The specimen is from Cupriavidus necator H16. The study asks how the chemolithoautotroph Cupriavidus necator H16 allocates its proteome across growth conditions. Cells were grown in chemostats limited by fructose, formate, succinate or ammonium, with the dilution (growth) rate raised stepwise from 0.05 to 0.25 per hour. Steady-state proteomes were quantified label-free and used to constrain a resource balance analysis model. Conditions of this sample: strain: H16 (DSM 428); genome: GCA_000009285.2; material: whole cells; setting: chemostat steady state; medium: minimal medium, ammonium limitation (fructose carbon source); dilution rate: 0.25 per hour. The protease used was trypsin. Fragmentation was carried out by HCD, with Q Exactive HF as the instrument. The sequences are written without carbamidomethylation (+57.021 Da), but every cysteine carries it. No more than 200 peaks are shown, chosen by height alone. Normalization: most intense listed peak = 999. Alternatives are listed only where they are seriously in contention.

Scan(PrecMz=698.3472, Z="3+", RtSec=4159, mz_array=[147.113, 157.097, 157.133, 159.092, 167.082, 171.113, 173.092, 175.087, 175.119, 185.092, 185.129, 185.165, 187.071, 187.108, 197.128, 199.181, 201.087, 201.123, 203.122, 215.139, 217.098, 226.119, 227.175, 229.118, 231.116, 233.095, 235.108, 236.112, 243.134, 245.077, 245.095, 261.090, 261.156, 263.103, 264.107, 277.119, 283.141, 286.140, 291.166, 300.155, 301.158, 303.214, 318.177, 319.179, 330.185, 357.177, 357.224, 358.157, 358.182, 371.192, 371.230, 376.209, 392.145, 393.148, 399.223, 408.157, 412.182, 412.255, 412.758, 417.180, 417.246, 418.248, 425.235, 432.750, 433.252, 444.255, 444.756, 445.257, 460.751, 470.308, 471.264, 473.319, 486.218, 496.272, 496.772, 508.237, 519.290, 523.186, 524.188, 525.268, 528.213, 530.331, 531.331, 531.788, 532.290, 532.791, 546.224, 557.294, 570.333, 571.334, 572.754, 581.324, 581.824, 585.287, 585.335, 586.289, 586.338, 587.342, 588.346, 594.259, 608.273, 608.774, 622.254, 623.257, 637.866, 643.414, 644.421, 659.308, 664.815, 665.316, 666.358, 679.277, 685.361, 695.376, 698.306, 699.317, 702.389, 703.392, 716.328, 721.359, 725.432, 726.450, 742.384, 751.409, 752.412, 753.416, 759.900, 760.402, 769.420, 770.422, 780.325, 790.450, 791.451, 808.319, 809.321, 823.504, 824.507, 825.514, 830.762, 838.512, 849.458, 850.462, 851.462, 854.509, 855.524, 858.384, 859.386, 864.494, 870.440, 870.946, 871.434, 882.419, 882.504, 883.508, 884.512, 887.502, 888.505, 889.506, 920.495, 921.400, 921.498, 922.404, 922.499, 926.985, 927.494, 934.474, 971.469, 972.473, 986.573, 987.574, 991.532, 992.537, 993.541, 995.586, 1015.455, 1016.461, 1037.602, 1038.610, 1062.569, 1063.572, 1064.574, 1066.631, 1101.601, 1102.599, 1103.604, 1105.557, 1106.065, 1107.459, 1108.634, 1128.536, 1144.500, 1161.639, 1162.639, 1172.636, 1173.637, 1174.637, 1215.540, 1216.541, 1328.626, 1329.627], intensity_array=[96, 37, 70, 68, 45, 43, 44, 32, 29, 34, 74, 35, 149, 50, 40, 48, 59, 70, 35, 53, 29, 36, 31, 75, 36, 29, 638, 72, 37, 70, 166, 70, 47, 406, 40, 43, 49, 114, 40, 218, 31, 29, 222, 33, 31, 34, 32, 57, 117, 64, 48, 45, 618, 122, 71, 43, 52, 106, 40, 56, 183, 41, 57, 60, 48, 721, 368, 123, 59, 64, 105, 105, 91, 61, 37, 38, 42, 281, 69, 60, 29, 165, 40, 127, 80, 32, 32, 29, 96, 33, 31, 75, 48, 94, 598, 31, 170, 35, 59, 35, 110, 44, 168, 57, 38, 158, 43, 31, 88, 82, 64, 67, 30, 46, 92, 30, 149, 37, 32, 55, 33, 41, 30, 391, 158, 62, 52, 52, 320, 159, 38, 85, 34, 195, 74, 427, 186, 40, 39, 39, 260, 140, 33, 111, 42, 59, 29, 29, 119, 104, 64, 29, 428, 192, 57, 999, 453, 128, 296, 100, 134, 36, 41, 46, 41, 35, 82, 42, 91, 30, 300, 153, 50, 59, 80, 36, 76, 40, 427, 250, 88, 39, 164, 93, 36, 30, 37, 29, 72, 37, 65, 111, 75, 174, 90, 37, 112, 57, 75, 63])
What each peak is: y1 at 147.11, VG internal at 157.10, IA-CO internal at 157.13, IA internal at 185.13, GE internal at 187.07, VP internal at 197.13, IL-CO internal at 199.18, MV-CO internal at 203.12, EI-CO internal at 215.14, IL internal at 227.18, MV internal at 231.12, EM-CO internal at 233.10, a2 at 235.11, a2 isotope at 236.11, EI internal at 243.13, b2-H2O at 245.10, EM internal at 261.09, y2 at 261.16, b2 at 263.10, b2 isotope at 264.11, FE internal at 277.12, VGE internal at 286.14, GEI internal at 300.16, GEI internal isotope at 301.16, y3 at 318.18, y3 isotope at 319.18, PM(+15.99)I internal at 358.18, GEIA internal at 371.19, b3 at 392.15, b3 isotope at 393.15, VGEI internal at 399.22, FEM internal at 408.16, y8-CH4SO 2+ at 412.26, y8-CH4SO 2+ isotope at 412.76, EMVG internal at 417.18, y4 at 417.25, y4 isotope at 418.25, y8 2+ at 444.26, y8 2+ isotope at 444.76, y8 2+ 2nd isotope at 445.26, PM(+15.99)IL internal at 471.26, b4 at 523.19, b4 isotope at 524.19, y5 at 530.33, y5 isotope at 531.33, PM(+15.99)ILV internal at 570.33, PM(+15.99)ILV internal isotope at 571.33, a5 at 594.26, b5 at 622.25, b5 isotope at 623.26, y6 at 643.41, y6 isotope at 644.42, b6 at 679.28, y7-CH4SO at 726.45, a7 at 780.33, y7 at 790.45, y7 isotope at 791.45, b7 at 808.32, b7 isotope at 809.32, y8-CH4SO at 823.50, y8-CH4SO isotope at 824.51, y8-CH4SO 2nd isotope at 825.51, y8 at 887.50, y8 isotope at 888.51, y8 2nd isotope at 889.51, b8 at 921.40, b8 isotope at 922.40, y9 at 986.57, y9 isotope at 987.57, y10-CH4SO at 1037.60, y10-CH4SO isotope at 1038.61, y10 at 1101.60, y10 isotope at 1102.60, y10 2nd isotope at 1103.60, b10 at 1107.46, y11-CH4SO at 1108.63, y11 at 1172.64, y11 isotope at 1173.64, y11 2nd isotope at 1174.64
Top hit: DFEMVGEIADVPM(+15.99)ILVGNK - confident, 99%
Mass error: -1.1 ppm
Explained intensity: 51%
Backbone bonds with an ion: 17 of 18
From protein: Probable extra-cytoplasmic solute receptor (H16_A0198, Q0KF71)
Protein positions: 116-134
Taxon: Cupriavidus necator